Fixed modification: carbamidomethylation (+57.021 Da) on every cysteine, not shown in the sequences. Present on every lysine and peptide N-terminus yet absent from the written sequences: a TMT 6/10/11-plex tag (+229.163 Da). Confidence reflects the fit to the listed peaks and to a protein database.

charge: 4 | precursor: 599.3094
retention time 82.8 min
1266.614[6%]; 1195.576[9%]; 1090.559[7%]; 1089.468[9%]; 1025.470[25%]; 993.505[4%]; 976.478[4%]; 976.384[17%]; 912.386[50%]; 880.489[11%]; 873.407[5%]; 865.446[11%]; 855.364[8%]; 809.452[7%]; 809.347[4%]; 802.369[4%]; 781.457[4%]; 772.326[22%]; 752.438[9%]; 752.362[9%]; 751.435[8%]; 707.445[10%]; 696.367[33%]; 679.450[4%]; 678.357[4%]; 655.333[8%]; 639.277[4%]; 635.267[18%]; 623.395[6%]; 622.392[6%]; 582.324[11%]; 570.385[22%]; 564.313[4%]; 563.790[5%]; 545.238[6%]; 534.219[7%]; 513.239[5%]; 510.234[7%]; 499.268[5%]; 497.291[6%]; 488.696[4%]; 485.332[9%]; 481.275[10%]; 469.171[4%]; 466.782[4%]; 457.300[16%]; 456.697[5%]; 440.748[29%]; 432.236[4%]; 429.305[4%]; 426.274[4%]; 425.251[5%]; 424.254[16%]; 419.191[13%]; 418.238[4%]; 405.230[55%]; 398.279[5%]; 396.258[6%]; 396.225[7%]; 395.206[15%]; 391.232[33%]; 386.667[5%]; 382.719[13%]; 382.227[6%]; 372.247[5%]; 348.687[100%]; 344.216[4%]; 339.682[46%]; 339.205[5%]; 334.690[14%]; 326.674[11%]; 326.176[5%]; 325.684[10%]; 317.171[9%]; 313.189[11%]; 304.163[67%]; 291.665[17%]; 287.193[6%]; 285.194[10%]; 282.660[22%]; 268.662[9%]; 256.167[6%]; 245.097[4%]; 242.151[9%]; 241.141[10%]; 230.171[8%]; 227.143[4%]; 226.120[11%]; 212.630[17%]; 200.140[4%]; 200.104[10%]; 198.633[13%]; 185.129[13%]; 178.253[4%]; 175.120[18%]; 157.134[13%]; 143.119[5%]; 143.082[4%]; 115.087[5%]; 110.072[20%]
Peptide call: GHGTNLALAAGLLGM[+15.9949]HTDDER
Confidence: 0.99
Could also be: none
Calculated monoisotopic mass: 2393.1960 Da
Explained intensity: 68%
Backbone bonds with an ion: 16 of 20
Species: Desulfitobacterium hafniense
Measured neutral mass: 2393.208 Da
Residues the ladder does not order: A9-L12, G14-M15
Identified fragments: immonium H (110.07); AA-CO internal (115.09); AA internal (143.08); LA-CO internal (157.13); y1+ (175.12); LA internal (185.13); AAG internal (200.10); b2++ (212.63); whole tag (230.17); b3++ (241.14); AGL internal (242.15); ALA internal (256.17); b4-H2O++ (282.66); b1+ (287.19); b4++ (291.67); y2+ (304.16); LAAG internal (313.19); b5-H2O++ (339.68); b5++ (348.69); y6++ (386.67); b6-H2O++ (396.23); a2+ (396.26); b6++ (405.23); y3+ (419.19); b2+ (424.25); b7-NH3++ (432.24); b7++ (440.75); y8-CH4SO++ (456.70); HTDD internal (469.17); b3+ (481.28); y8++ (488.70); b8++ (497.29); y9-CH4SO++ (513.24); y4+ (534.22); y9++ (545.24); b4-H2O+ (564.31); b4+ (582.32); y5+ (635.27); b5-H2O+ (678.36); b5+ (696.37); y6+ (772.33); a6+ (781.46); b6+ (809.45); y7-CH4SO+ (855.36); b7+ (880.49); y8-CH4SO+ (912.39); y8+ (976.38); y9-CH4SO+ (1025.47); y9+ (1089.47); y11-CH4SO+ (1195.58); y12-CH4SO+ (1266.61)

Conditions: The origin of the sample is Desulfitobacterium hafniense DCB-2. Conditions of this sample: strain: DCB-2; material: cells; extract: OFF-Gel peptide fraction; fraction: 05. Proteolysis was carried out with trypsin. MS2 spectra: HCD, acquired on Orbitrap Fusion Lumos.